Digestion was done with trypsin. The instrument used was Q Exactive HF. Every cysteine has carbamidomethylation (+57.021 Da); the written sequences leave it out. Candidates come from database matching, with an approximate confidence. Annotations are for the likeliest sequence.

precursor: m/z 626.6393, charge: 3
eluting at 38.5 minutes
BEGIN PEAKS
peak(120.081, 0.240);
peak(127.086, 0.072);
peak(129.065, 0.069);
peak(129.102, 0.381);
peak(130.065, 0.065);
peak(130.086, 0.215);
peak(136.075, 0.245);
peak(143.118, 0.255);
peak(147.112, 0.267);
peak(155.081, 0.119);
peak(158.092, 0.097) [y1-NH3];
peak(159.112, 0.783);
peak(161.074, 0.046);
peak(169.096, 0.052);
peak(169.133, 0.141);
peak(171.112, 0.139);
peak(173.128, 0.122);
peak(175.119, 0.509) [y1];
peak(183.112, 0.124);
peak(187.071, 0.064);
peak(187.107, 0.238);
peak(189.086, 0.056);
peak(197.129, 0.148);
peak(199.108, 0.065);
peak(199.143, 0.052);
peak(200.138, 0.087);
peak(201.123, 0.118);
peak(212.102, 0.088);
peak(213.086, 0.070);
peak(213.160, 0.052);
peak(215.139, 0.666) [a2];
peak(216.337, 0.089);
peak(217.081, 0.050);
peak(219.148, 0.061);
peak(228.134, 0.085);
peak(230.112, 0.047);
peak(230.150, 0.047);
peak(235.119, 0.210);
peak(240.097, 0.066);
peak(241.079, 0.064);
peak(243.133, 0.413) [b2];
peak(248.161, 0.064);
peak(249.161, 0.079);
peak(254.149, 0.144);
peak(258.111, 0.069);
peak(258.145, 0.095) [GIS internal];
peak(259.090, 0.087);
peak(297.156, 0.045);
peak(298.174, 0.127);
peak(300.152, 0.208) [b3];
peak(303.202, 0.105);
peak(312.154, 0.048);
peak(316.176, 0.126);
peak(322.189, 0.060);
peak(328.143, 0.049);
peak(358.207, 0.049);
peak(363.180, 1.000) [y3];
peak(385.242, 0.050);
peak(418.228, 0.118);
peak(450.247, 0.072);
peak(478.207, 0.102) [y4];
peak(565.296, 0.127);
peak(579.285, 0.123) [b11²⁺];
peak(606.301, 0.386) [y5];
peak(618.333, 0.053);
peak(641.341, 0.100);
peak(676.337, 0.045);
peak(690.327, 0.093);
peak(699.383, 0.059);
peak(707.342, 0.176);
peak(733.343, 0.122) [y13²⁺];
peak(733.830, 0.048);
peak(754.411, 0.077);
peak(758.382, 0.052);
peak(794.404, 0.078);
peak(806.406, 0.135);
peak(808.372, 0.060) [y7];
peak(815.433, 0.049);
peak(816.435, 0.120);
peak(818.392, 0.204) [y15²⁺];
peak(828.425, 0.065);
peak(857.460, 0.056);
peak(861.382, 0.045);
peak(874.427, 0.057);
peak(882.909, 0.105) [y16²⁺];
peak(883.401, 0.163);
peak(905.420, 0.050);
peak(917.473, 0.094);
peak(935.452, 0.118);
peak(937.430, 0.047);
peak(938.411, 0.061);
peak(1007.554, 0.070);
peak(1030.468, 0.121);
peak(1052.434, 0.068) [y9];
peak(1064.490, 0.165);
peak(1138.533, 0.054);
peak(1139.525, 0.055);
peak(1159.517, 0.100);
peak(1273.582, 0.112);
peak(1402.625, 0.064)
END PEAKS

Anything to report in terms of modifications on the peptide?
No.

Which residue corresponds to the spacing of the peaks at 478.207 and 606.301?
Observed 128.094, residue mass 128.095, matched to lysine (K).

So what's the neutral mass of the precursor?
A neutral mass of 1876.896 Da follows from (m/z − 1.00728) × 3.

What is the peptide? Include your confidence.
IEGISGLRDESDKDGMR, near certain, 99%

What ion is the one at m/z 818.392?
Ion y15²⁺ is the peak at m/z 818.392: the last 15 residues (GISGLRDESDKDGMR), charge 2+.